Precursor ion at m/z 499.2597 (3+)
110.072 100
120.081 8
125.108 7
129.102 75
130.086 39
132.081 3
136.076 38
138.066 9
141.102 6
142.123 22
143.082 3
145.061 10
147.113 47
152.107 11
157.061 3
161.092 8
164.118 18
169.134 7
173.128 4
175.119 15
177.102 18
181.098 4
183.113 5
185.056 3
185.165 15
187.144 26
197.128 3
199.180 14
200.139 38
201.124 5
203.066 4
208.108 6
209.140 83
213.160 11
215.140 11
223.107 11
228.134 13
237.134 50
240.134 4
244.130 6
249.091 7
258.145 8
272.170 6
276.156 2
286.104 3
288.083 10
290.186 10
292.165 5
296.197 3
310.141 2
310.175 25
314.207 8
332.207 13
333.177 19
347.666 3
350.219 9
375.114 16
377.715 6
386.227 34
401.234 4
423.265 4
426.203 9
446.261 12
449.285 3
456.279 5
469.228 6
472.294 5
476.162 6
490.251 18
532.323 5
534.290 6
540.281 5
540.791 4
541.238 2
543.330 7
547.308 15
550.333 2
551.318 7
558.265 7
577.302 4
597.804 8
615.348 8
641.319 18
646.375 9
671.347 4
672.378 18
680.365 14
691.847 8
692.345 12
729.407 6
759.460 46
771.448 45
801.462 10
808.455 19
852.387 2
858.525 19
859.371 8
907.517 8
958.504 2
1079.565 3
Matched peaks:
ion	m/z
y1	147.113
y2	310.175
y3	423.265
y4	551.318
y5	680.365
y6	808.455
y7	907.517
y8	1079.565
y8 2+	540.281
y9 2+	597.804
y10 2+	641.319
y11 2+	691.847
b2	215.140
y1-H2O	129.102
y1-NH3	130.086
y2-H2O	292.165
y4-NH3	534.290
b2-H2O	197.128
a2	187.144
int(SDD[+57.0215])	375.114
int(TSDD[+57.0215])	476.162
Imm-Y	136.076
y11 2+ isotope	692.345
What it could be:
1) LTSDD[+57.0215]VKEQIYK (likely, 80%)
2) LTSD[+57.0215]DVKEQIYK (unlikely, 10%)
The fragments leave the site open.
Protein: Small ribosomal subunit protein uS15 (RPS13, P62277); Location: 28-39; Species: Homo sapiens

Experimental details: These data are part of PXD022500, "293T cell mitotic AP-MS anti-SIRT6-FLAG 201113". The sample originates from Homo sapiens. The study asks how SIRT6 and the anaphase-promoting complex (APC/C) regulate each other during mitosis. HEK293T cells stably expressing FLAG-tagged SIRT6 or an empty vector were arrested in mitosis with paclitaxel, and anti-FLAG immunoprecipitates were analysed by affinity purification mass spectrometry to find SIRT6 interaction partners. Sample details: strain: HEK293T; material: cells; treatment: paclitaxel (mitotic arrest); time: mitosis; medium: DMEM with 10% fetal bovine serum; extract: anti-FLAG immunoprecipitation, in-gel digest. The digestion used trypsin. Fragmentation: HCD; instrument: Q Exactive HF.